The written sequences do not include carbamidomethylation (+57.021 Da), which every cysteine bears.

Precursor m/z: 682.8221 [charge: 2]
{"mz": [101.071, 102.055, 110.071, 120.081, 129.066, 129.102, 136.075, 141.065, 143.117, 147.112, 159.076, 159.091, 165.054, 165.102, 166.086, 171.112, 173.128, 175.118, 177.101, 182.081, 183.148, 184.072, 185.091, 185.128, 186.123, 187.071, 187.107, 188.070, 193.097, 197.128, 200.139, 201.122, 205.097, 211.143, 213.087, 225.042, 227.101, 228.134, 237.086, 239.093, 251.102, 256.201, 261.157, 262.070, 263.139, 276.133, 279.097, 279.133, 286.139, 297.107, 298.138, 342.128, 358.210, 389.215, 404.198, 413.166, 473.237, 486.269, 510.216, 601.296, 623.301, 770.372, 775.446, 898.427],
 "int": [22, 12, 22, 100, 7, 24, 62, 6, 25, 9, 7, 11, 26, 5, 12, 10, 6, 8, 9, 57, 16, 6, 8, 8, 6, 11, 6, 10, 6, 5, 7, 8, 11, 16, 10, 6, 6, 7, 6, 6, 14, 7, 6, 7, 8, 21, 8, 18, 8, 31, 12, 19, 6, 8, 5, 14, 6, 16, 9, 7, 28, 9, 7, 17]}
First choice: DPEAPIFQVADY, 99%
Elemental formula: C63H89N13O21
Precursor mass error: +0.0 ppm
Intensity explained: 66%
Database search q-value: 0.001
Neutral mass: 1363.630 Da
Peptide ends: one end was not made by the enzyme
Peak assignments:
101.071,imm Q
102.055,imm E
120.081,imm F
136.075,imm Y
143.117,internal-VA-CO
159.076,internal-AD-CO
171.112,internal-VA
182.081,y1
183.148,internal-PI-CO
185.091,a2
187.071,internal-AD
200.139,internal-QV-CO
211.143,internal-PI
213.087,b2
227.101,internal-PE
228.134,internal-QV
261.157,internal-IF
276.133,internal-FQ
279.097,y2-H2O
286.139,internal-VAD
297.107,y2
298.138,internal-PEA
342.128,b3
358.210,internal-PIF
389.215,internal-IFQ
413.166,b4
486.269,internal-PIFQ
510.216,b5
623.301,b6
770.372,b7
898.427,b8

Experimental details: Sample details: material: liver. Digestion enzyme: trypsin. The fragmentation method was HCD.